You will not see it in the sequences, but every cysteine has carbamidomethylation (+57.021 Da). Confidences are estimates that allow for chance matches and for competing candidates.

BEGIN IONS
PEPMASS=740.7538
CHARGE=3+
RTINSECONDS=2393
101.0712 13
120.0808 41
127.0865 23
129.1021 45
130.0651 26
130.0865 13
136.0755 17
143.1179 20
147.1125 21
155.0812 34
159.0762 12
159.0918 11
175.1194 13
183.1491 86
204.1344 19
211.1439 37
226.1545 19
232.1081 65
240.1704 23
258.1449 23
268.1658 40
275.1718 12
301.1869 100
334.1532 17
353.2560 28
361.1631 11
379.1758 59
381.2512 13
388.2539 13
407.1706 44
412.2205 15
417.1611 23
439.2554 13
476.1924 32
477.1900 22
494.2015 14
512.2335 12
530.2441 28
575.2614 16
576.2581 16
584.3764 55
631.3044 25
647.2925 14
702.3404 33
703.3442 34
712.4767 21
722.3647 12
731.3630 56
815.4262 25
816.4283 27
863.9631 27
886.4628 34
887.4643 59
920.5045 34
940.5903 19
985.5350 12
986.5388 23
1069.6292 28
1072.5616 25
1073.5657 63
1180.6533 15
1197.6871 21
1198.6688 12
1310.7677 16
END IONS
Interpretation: IGPILDTEALQEEVKPVLQK 98%
Calculated monoisotopic mass: 2219.2413 Da | Mass error: -0.8 ppm | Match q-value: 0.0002 | Protein match: Protein phosphatase 2 scaffold subunit Abeta (PPP2R1B, A0A3Q2I7U7) | Residues: 559-578 | Order taken from the database: I1-P3, D6-A9, E13-V14, P16-V17
Marked peaks: 147.1125 [y1], 275.1718 [y2], 388.2539 [y3], 584.3764 [y5], 712.4767 [y6], 940.5903 [y8], 1069.6292 [y9], 1197.6871 [y10], 1310.7677 [y11], 863.9631 [y15^2], 920.5045 [y16^2], 268.1658 [b3], 381.2512 [b4], 129.1021 [y1-H2O], 130.0865 [y1-NH3], 258.1449 [y2-NH3], 1180.6533 [y10-NH3], 143.1179 [a2], 240.1704 [a3], 353.2560 [a4], 417.1611 [internal DTEA], 439.2554 [internal PILD], 101.0712 [immonium Q]

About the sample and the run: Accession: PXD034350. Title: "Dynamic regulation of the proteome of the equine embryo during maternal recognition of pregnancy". This one is from Equus caballus. The sample: material: embryo (conceptus). Digest: trypsin. Tandem mass spectra were obtained on Q Exactive HF by means of HCD fragmentation.